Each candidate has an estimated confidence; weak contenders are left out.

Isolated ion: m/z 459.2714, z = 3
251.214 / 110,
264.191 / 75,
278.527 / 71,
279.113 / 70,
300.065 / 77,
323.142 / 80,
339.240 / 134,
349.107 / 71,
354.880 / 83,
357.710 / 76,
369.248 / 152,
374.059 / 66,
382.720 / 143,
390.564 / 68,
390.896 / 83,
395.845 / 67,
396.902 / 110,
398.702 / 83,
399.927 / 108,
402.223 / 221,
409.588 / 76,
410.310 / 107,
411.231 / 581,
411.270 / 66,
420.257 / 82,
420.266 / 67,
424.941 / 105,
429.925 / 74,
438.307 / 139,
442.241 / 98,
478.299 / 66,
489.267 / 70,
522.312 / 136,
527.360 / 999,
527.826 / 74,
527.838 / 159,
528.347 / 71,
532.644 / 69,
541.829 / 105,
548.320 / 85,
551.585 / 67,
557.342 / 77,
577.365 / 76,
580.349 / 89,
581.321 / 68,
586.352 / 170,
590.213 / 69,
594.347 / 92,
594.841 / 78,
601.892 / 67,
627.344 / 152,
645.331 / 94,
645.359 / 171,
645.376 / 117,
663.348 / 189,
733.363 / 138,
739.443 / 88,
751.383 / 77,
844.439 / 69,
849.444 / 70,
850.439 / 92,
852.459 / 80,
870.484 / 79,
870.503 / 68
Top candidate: GFKSKDSVPKLVA - 99%
Formula: C63H106N16O18
Precursor mass error: +3.8 ppm
Intensity explained: 30%
Backbone bonds with an ion: 6 of 12
Protein: Alcohol dehydrogenase 1 (Adh1, P00329)
Residues the ladder does not order: G1-F2, S4-K5, S7-V8, P9-L11, V12-A13
Peaks accounted for: int(PKL) = 339.240, int(VPKL) = 438.307, y10 2+ = 522.312, y5 = 527.360, b5 = 548.320, y11 2+ = 586.352, b11 2+ = 594.347, b6-H2O = 645.331, b6 = 663.348, b7-NH3 = 733.363, b8 = 849.444

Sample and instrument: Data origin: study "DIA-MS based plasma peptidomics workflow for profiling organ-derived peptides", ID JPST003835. Species of origin: Mus musculus. Experimental condition: material: liver; extract: endogenous peptide extract. Measurement was carried out with no protease digestion. Mass spectrometer used: timsTOF HT.